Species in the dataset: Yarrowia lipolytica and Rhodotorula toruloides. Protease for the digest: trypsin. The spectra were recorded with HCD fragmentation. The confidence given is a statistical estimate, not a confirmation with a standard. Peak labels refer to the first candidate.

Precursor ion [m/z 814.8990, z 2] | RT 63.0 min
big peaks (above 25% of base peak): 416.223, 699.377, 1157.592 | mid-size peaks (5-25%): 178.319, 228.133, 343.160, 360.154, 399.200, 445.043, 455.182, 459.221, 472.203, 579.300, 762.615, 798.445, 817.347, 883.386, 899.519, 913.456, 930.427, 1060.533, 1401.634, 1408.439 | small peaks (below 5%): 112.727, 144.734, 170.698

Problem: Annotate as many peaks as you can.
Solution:
m/z 416.223: y4
m/z 699.377: y7
m/z 798.445: y8
m/z 1060.533: y10
m/z 1157.592: y11
m/z 579.300: y11(2+)
m/z 228.133: b2
m/z 343.160: b3
m/z 472.203: b4
m/z 399.200: y4-NH3
m/z 360.154: PFD internal
m/z 459.221: PFDV internal

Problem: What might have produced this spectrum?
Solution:
1. INDEPFDVPSVPGSR (confidence 99%)

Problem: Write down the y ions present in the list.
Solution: y4, y7, y8, y10 and y11.

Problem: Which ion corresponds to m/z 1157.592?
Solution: For m/z 1157.592, the assignment is y11: the last 11 residues (PFDVPSVPGSR), charge 1+.